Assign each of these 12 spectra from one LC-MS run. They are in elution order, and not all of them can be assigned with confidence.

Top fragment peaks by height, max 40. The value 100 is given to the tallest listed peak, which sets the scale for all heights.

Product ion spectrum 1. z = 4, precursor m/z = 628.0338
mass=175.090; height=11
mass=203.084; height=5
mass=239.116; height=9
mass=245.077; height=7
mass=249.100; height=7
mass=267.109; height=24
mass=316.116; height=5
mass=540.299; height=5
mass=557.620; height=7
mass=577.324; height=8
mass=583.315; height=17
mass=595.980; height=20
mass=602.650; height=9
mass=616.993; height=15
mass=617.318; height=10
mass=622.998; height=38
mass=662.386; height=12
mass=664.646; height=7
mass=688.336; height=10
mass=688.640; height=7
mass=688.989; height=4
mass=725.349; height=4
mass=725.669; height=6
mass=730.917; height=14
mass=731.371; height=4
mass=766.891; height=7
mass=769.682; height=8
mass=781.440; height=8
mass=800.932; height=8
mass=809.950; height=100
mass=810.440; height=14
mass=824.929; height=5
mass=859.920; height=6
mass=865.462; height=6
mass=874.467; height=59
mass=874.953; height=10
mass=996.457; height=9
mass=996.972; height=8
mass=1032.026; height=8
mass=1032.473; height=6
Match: MADEAGSEADHEGTHSTKRGHAKS
Posterior probability: 0.60
Alternatives: something unlisted, 0.40
Assigned peaks: 175.090 [a2], 996.457 [y19++], 769.682 [y22+++], 766.891 [y14++], 664.646 [y19+++], 859.920 [y16++], 203.084 [b2]

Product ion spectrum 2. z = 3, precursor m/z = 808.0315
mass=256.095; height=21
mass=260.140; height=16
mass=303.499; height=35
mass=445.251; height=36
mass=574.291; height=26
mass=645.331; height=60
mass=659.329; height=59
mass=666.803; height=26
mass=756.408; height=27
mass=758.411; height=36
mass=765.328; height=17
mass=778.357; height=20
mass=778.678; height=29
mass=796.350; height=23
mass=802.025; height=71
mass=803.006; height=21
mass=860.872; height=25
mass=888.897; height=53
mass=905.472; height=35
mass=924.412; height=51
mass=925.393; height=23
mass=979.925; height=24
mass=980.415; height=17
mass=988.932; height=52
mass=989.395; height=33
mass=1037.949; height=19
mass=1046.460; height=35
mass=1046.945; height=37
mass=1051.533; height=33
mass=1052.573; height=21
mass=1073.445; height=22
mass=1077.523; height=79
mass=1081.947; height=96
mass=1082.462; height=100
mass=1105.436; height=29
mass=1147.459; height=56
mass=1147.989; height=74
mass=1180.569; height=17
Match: KMADEAGSEADHEGTHSTKRGHA
Posterior probability: 0.90
Assigned peaks: 1081.947 [y21++], 802.025 [parent-H2O+++], 659.329 [y12++], 888.897 [y17++], 988.932 [y19++], 924.412 [y18++], 1046.460 [y20++], 1051.533 [y10], 1105.436 [b11], 756.408 [y7], 979.925 [y19-H2O++], 1073.445 [y21-NH3++], 1037.949 [y20-NH3++], 765.328 [y22+++], 1180.569 [y11], 980.415 [y19-NH3++], 260.140 [b2]

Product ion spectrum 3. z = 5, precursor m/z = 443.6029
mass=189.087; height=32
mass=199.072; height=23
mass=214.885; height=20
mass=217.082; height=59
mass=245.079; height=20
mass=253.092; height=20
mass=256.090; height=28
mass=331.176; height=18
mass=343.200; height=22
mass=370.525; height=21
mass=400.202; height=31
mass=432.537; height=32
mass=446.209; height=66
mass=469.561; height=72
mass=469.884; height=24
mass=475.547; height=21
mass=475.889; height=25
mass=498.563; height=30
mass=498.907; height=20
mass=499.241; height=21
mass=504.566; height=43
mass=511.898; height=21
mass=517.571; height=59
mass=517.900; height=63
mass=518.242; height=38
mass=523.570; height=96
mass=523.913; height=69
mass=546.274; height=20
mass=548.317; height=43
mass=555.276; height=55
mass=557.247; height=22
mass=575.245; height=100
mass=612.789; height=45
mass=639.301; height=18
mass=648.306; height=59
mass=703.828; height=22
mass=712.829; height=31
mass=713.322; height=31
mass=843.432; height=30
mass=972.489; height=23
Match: KMADEAGSEADHEGTHSTKRG
Posterior probability: 0.99
Assigned peaks: 575.245 [b5], 523.570 [y15+++], 446.209 [b4], 648.306 [y12++], 217.082 [int(SE)], 555.276 [y10++], 612.789 [y11++], 548.317 [y5], 504.566 [y14+++], 189.087 [int(ST)], 432.537 [y12+++], 712.829 [y13++], 843.432 [y8], 199.072 [int(SE-H2O)], 972.489 [y9], 557.247 [b5-H2O], 703.828 [y13-H2O++], 370.525 [y10+++], 475.547 [y13+++], 546.274 [y10-H2O++], 253.092 [int(DH)], 639.301 [y12-H2O++], 331.176 [b3]

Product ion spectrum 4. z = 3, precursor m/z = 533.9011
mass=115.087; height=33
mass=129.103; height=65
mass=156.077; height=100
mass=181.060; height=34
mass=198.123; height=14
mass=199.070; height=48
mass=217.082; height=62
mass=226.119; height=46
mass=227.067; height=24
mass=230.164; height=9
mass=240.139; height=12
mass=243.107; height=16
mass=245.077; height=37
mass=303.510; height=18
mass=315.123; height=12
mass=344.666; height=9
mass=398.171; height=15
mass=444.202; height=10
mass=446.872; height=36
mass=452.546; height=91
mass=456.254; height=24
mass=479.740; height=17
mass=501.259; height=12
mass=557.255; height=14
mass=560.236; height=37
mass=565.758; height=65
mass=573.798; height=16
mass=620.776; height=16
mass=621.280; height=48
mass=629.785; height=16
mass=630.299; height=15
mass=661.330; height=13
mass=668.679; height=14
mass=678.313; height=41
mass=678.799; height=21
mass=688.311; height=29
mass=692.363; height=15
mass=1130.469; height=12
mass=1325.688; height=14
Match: EDPQGDAAQKTDTSH
Posterior probability: 0.99
Assigned peaks: 156.077 [y1], 452.546 [y13+++], 565.758 [y11++], 217.082 [a2], 621.280 [y12-NH3++], 226.119 [int(PQ)], 678.313 [y13++], 245.077 [b2], 560.236 [y5], 227.067 [b2-H2O], 479.740 [y9++], 243.107 [y2], 620.776 [y12-H2O++], 629.785 [y12++], 398.171 [int(DPQG)], 198.123 [int(PQ-CO)], 344.666 [y6++]

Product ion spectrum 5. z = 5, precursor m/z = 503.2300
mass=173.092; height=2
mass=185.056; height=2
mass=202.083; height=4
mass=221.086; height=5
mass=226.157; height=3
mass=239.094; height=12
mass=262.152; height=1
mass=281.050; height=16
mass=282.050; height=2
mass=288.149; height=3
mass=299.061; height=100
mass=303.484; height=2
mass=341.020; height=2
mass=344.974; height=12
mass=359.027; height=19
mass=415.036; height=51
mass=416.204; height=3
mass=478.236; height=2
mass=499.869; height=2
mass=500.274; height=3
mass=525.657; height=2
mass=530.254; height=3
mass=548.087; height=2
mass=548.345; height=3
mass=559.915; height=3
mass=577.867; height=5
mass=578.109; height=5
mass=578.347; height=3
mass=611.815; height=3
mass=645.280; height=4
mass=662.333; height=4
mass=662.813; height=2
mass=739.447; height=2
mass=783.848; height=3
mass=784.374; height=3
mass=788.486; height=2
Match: RMQNDTAENETTEKEEKSESR
Posterior probability: 0.90
Assigned peaks: 662.333 [y11++], 645.280 [b5], 288.149 [b2], 416.204 [b3], 530.254 [b4], 262.152 [y2]

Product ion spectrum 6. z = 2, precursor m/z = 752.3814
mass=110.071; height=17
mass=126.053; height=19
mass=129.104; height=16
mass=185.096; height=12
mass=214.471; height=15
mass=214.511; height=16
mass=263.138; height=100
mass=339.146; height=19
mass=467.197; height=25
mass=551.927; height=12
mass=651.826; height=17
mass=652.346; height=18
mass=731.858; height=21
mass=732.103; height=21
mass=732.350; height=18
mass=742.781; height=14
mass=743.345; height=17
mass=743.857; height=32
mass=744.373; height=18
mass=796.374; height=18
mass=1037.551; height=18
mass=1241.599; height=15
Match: SNHQKISSGKSSPF
Posterior probability: 0.90
Assigned peaks: 263.138 [y2], 743.857 [parent-NH3++], 467.197 [b4], 339.146 [b3], 796.374 [y8], 1037.551 [y10], 110.071 [imm. H], 651.826 [y12++], 1241.599 [b12]

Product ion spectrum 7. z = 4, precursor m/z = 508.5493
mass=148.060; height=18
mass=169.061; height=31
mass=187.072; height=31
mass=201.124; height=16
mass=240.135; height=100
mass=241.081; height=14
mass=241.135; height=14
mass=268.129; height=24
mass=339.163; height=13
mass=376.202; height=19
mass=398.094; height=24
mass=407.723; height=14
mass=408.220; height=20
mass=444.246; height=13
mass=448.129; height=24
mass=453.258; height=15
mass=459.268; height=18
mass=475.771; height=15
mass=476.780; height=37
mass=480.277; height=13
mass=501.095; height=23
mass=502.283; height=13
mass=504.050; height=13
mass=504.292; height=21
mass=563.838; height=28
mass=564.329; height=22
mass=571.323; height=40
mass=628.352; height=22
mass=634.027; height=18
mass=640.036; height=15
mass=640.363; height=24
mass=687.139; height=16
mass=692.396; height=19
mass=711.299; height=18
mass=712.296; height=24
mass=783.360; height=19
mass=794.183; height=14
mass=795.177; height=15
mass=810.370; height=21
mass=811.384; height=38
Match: RKDKTLLRDEKKMEKL
Posterior probability: 0.90
Assigned peaks: 563.838 [b9++], 628.352 [b10++], 504.292 [parent-NH3++++], 692.396 [b11++], 634.027 [b15+++], 453.258 [y7++], 504.050 [parent-H2O++++], 444.246 [y7-H2O++]

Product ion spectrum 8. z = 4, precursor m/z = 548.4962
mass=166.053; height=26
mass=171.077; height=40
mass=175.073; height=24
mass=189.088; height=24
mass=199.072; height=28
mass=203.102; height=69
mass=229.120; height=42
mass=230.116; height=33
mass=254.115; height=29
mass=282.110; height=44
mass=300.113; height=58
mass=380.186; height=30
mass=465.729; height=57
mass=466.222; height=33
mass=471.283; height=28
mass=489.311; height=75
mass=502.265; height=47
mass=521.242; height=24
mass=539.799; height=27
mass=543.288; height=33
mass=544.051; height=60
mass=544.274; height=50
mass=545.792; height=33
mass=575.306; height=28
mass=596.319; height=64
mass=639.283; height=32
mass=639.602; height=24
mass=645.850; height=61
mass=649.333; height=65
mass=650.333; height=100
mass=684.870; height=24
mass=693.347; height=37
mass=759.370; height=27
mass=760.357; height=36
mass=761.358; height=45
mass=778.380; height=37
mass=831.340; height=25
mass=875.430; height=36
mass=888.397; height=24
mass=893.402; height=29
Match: SSTSYNRGDSTFESKSYKM(ox)
Posterior probability: 0.90
Assigned peaks: 639.283 [y16+++], 380.186 [y6++], 759.370 [y6], 166.053 [y1], 175.073 [b2], 888.397 [y7]

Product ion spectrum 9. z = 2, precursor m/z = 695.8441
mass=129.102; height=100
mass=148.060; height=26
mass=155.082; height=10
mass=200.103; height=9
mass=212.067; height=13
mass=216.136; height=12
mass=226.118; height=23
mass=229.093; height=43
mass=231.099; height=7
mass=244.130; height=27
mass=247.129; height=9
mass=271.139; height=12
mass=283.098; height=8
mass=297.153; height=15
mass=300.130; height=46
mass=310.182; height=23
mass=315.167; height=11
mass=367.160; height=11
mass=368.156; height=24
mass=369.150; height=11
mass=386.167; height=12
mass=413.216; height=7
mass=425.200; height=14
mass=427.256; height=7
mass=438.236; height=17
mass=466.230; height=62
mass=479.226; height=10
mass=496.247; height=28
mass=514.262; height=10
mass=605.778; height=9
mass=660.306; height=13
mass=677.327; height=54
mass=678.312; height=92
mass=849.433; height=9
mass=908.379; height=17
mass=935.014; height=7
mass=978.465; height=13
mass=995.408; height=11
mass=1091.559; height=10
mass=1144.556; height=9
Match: NNALESKTAASGVE
Posterior probability: 0.90
Assigned peaks: 300.130 [b3], 229.093 [b2], 244.130 [int(TAA)], 148.060 [y1], 226.118 [int(TAA-H2O)], 978.465 [y10], 212.067 [b2-NH3], 315.167 [int(ASGV)], 1091.559 [y11], 849.433 [y9], 247.129 [y2], 1144.556 [b12], 413.216 [b4]

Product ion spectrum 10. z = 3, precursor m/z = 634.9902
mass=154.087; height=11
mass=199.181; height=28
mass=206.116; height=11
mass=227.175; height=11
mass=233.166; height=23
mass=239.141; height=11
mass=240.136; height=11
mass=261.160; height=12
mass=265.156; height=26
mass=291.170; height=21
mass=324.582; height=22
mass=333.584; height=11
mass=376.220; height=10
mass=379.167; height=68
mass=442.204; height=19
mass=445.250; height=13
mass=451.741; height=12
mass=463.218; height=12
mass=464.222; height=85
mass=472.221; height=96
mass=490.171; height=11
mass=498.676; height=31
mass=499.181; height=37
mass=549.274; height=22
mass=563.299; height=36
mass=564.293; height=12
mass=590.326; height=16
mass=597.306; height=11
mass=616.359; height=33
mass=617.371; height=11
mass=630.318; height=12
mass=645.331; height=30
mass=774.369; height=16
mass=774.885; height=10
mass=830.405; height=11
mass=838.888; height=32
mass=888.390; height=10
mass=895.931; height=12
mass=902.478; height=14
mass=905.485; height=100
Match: ILESEEKGDPNKPSGFR
Posterior probability: 0.90
Assigned peaks: 838.888 [y15++], 199.181 [a2], 774.369 [y14++], 902.478 [y8], 451.741 [y8++], 227.175 [b2]

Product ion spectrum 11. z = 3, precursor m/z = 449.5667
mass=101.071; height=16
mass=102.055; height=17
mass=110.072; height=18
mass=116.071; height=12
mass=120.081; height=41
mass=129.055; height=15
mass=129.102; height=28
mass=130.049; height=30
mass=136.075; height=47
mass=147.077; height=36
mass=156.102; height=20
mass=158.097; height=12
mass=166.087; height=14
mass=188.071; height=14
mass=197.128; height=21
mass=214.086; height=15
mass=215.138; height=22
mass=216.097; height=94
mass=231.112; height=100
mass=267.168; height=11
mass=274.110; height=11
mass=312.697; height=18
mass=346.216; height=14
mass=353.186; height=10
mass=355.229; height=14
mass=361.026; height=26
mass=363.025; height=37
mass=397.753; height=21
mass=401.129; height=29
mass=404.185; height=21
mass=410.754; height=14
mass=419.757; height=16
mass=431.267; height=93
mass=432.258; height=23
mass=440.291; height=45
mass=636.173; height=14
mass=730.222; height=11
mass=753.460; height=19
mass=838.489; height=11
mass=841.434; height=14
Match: PHHIPTSAPVYQ
Posterior probability: 0.60
Alternatives: something unlisted, 0.40
Assigned peaks: 136.075 [imm. Y], 147.077 [y1], 130.049 [y1-NH3], 110.072 [imm. H], 101.071 [imm. Q], 841.434 [b8]

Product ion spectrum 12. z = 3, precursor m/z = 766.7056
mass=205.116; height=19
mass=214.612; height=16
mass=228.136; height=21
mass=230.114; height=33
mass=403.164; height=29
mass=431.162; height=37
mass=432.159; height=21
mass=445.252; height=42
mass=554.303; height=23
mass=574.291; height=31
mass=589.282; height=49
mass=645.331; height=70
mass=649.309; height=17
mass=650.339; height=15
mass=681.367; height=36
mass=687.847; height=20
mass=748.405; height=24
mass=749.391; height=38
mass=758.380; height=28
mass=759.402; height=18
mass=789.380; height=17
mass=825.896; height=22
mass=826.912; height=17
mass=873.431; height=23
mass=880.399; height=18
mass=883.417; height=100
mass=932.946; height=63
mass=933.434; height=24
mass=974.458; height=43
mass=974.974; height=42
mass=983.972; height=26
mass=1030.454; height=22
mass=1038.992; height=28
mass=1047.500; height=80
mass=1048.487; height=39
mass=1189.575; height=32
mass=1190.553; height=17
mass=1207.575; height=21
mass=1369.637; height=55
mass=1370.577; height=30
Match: VQKDRMDKNASTFEDVTQVS
Posterior probability: 0.90
Assigned peaks: 883.417 [b15++], 1047.500 [b18++], 932.946 [b16++], 974.458 [b17-H2O++], 974.974 [b17-NH3++], 1038.992 [b18-NH3++], 873.431 [b7], 825.896 [b14++], 228.136 [b2], 687.847 [b12++], 205.116 [y2]

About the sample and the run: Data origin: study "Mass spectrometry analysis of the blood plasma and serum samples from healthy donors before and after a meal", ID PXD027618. Sample species: Homo sapiens. Experimental condition: material: blood serum; clinical group: healthy; extract: endogenous peptides (below 10 kDa ultrafiltrate, C18 desalted). Which protease was used? None; the peptides were measured undigested. Acquisition was done on Q Exactive HF.